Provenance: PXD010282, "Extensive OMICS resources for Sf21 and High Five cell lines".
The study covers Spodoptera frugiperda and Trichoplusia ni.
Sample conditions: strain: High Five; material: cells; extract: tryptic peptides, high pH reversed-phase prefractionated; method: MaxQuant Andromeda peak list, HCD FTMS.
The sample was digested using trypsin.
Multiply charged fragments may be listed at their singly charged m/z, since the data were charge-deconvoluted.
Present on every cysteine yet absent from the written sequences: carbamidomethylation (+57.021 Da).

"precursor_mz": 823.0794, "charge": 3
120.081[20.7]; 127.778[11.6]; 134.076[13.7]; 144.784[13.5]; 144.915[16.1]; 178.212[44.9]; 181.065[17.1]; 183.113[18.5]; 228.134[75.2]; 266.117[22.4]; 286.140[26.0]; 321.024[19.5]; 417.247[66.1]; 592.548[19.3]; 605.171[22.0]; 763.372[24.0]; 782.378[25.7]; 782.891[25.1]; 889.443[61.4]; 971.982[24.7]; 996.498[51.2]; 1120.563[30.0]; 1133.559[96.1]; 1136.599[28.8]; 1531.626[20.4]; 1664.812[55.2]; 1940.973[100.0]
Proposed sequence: GAVADLYLTGEMLHHDVLDAAQK, 90%
Mods: none | Chemical formula: C108H171N29O35S | Monoisotopic mass: 2466.2213 Da | Matched intensity: 62% | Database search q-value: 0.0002 | Protein match: NIF3-like protein 1 (LOC113504423, A0A7E5WP16) | Protein positions: 311-333 | Taxon: Trichoplusia ni | Measured neutral mass: 2466.216 Da | Order taken from the database: G1-V3, A4-L6, G10-L13, H15-D19, A20-K23
Labelled peaks:
228.134  b3
286.140  int. VAD
417.247  y4
782.378  y14^2+
889.443  y16^2+
996.498  y9
1120.563  y20^2+
1133.559  y10
1664.812  y15
1940.973  y17